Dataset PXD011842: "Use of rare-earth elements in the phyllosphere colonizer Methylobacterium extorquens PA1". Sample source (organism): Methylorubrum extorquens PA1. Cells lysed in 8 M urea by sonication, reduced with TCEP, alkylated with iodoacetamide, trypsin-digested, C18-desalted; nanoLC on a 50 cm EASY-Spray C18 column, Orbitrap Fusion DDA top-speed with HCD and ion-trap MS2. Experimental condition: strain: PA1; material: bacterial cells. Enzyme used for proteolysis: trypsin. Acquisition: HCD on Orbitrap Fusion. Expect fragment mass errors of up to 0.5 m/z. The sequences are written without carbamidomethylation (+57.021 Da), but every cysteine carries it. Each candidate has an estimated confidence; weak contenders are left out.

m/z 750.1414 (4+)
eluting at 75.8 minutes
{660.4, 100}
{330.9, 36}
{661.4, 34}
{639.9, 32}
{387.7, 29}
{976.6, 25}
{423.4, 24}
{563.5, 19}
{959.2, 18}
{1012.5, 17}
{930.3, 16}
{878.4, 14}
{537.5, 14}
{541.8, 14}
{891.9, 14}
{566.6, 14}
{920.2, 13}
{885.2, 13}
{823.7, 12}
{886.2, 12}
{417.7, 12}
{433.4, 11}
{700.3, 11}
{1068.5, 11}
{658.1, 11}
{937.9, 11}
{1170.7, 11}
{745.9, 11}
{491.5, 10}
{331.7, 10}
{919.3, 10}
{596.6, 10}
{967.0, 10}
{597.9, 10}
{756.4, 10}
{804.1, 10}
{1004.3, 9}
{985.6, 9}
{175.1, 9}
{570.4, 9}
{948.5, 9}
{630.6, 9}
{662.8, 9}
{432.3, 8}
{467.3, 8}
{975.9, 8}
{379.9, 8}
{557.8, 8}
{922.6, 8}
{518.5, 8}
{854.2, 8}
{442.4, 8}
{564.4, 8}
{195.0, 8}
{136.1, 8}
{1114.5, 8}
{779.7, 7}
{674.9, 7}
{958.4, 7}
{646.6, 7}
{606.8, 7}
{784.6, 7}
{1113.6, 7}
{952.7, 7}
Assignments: 175.1 [y1+], 563.5 [y5+], 660.4 [y6+], 330.9 [y6++], 930.3 [y19++], 674.9 [y20+++], 195.0 [b2+], 432.3 [b9++], 976.6 [b10+], 570.4 [b11++], 919.3 [b19++], 975.9 [b20++], 1004.3 [b21++], 756.4 [y7-NH3+], 1068.5 [y21++ or b22-H2O++], 745.9 [parent-H2O++++], 136.1 [Imm-Y], 564.4 [y5+ isotope], 661.4 [y6+ isotope]
Best candidate: GHLVGINTAIYSQSGGSHGIGFAIPASMVR, good
Modifications: none | Molecular formula: C132H209N39O39S | Explained intensity: 40% | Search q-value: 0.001 | Order not fixed by the main ion series: G1-H2, L3-A9, S12-G19, F22-I24, A26-V29